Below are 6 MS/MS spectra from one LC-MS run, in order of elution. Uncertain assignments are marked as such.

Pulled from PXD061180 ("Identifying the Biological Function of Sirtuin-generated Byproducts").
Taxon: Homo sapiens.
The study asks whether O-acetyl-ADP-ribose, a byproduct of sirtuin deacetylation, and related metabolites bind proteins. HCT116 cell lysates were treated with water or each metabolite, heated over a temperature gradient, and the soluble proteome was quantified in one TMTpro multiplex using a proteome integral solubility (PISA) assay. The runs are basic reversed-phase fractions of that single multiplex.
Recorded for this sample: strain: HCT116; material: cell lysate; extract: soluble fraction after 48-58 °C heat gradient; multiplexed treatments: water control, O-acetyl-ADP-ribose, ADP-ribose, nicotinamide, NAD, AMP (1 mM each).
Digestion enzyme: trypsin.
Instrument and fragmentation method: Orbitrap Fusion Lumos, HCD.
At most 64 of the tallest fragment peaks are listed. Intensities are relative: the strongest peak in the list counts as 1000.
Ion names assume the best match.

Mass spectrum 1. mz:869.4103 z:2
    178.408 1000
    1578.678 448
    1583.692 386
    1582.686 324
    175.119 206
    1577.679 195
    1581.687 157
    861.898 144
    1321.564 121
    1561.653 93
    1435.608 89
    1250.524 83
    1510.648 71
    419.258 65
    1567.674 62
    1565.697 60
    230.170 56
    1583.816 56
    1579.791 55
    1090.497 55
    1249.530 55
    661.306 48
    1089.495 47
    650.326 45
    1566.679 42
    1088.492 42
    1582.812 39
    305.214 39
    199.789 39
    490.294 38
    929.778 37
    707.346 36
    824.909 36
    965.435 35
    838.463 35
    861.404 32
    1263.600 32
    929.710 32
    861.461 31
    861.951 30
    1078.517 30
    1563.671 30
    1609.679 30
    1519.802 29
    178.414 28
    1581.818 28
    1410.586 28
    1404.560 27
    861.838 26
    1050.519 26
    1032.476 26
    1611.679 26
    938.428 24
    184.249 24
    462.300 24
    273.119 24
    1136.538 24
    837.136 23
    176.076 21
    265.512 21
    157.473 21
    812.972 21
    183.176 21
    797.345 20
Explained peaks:
175.12,y1+
661.31,y5+
1088.49,y9+
419.26,b1+
490.29,b2+
650.33,b3+
707.35,b4+
273.12,y2-NH3+
462.30,a2+
305.21,cleaved tag
1089.50,y9+ isotope
1090.50,y9+ 2nd isotope
Proposed peptide: [TMTpro]-NAC[Carbamidomethyl]GPC[Carbamidomethyl]IGQWDR
Confidence: 80%
Next best: something else, 20%

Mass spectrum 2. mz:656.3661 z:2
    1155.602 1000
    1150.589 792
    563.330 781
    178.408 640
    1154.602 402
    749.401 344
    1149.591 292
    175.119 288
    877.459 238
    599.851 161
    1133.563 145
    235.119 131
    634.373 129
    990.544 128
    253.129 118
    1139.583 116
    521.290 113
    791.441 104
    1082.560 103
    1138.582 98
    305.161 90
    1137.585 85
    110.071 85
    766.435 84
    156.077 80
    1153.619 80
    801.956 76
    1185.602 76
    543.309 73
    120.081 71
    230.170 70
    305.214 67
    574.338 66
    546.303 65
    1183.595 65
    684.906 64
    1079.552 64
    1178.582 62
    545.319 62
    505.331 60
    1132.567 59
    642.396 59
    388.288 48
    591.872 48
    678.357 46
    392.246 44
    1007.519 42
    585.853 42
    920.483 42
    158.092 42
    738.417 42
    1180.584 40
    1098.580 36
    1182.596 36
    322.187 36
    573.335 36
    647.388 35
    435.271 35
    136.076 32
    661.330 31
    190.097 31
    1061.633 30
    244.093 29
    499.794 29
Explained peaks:
175.12,y1+
322.19,y2+
435.27,y3+
563.33,y4+
678.36,y5+
791.44,y6+
920.48,y7+
392.25,b1+
521.29,b2+
634.37,b3+
749.40,b4+
877.46,b5+
990.54,b6+
158.09,y1-NH3+
305.16,y2-NH3+
545.32,y4-H2O+
546.30,y4-NH3+
661.33,y5-NH3+
120.08,imm(F)
305.21,cleaved tag
Proposed peptide: [TMTpro]-SEIDQLFR
Confidence: 99%
Next best: none in contention
Calculated mass: 1310.7155 Da | Stretches of unproven order: none

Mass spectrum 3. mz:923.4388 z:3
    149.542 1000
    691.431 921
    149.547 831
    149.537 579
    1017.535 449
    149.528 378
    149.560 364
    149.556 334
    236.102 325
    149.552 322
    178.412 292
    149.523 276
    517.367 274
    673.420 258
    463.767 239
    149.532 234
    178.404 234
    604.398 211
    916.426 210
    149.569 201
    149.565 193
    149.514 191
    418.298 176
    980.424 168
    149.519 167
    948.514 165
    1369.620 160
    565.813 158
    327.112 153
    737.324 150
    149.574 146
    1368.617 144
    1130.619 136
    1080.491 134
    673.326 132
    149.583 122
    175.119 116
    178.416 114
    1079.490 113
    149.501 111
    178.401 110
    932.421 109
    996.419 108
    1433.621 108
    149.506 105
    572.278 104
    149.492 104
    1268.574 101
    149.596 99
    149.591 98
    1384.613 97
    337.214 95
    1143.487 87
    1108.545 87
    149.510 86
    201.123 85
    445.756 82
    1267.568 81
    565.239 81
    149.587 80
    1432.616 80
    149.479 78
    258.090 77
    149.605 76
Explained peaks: -
Proposed peptide: none found

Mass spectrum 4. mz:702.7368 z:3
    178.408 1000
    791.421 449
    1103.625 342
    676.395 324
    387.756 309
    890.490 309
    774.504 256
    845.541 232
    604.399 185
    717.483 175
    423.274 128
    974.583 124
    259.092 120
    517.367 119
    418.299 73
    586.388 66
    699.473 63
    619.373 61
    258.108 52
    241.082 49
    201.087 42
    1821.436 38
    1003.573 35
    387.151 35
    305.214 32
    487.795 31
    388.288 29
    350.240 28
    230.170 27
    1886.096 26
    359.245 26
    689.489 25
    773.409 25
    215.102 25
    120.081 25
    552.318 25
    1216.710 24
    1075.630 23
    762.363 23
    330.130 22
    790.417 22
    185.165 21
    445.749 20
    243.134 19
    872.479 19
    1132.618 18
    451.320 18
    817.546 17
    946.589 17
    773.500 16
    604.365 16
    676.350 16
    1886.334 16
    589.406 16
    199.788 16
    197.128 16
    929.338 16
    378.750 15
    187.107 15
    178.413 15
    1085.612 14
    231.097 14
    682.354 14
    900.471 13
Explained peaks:
451.32,y1+
619.37,y3+
676.40,y4+
791.42,y5+
890.49,y6+
445.75,y6++
1003.57,y7+
1132.62,y8+
418.30,b1+
517.37,b2+
604.40,b3+
717.48,b4+
774.50,b5+
845.54,b6+
974.58,b7+
1103.63,b8+
1216.71,b9+
773.41,y5-H2O+
872.48,y6-H2O+
586.39,b3-H2O+
699.47,b4-H2O+
1085.61,b8-H2O+
689.49,a4+
817.55,a6+
946.59,a7+
1075.63,a8+
187.11,VS internal
201.09,AE internal
215.10,VD internal
231.10,EE-CO internal
241.08,EE-H2O internal
243.13,EI internal
258.11,GAE internal
259.09,EE internal
330.13,AEE internal
387.15,GAEE internal
305.21,cleaved tag
Proposed peptide: [TMTpro]-LVSIGAEEIVDGN[Ammonia-loss]AK[TMTpro]
Confidence: 75%
Next best: something else, 25%

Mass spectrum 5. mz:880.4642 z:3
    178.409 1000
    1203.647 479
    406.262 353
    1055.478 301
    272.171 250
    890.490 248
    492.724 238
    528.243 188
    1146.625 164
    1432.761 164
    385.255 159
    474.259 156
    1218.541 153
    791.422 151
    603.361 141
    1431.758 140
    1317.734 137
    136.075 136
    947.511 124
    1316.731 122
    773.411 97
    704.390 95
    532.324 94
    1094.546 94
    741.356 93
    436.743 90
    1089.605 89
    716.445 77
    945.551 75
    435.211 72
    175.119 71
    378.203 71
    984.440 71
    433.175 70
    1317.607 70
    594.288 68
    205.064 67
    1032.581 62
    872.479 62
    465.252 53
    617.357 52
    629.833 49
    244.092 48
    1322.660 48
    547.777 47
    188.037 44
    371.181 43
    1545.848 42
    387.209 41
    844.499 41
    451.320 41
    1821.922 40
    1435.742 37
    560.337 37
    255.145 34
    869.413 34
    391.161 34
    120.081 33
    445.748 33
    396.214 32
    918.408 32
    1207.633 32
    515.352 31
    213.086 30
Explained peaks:
175.12,y1+
272.17,y2+
385.26,y3+
532.32,y4+
603.36,y5+
716.45,y6+
844.50,y7+
945.55,y8+
1032.58,y9+
1089.61,y10+
1146.63,y11+
1203.65,y12+
1316.73,y13+
1431.76,y14+
406.26,b1+
560.34,b3+
617.36,b4+
704.39,b5+
791.42,b6+
890.49,b7+
947.51,b8+
1094.55,b9+
1207.63,b10+
1322.66,b11+
1435.74,b12+
255.15,y2-NH3+
773.41,b6-H2O+
872.48,b7-H2O+
205.06,GM[Oxidation] internal
391.16,SVGM[Oxidation] internal
433.18,GM[Oxidation]LD internal
120.08,imm(F)
1317.73,y13+ isotope
1432.76,y14+ isotope
Proposed peptide: [TMTpro]-TPGGSSVGM[Oxidation]LDLGGGSTQIAFLPR at M+1
Confidence: 99%
Next best: none in contention
Calculated mass: 2637.3757 Da | Stretches of unproven order: P2-G3

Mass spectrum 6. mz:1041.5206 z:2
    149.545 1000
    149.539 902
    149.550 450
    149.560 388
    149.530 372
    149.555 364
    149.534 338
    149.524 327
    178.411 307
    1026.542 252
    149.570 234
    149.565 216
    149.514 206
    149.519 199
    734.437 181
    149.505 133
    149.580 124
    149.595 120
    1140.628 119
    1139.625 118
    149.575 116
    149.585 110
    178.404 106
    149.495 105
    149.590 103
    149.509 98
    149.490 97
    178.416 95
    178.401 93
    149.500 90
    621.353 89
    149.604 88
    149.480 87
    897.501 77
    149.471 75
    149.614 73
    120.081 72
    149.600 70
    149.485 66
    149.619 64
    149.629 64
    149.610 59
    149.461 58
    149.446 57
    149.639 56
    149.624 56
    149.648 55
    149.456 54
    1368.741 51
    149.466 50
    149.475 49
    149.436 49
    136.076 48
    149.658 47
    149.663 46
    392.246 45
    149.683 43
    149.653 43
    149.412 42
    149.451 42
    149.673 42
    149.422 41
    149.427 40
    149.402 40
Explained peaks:
392.25,b1+
621.35,b3+
734.44,b4+
897.50,b5+
1026.54,b6+
1139.63,b7+
120.08,imm(F)
136.08,imm(Y)
1140.63,b7+ isotope
Proposed peptide: [TMTpro]-SQTIYEIIDNSQGFY
Confidence: 65%
Next best: something else, 35%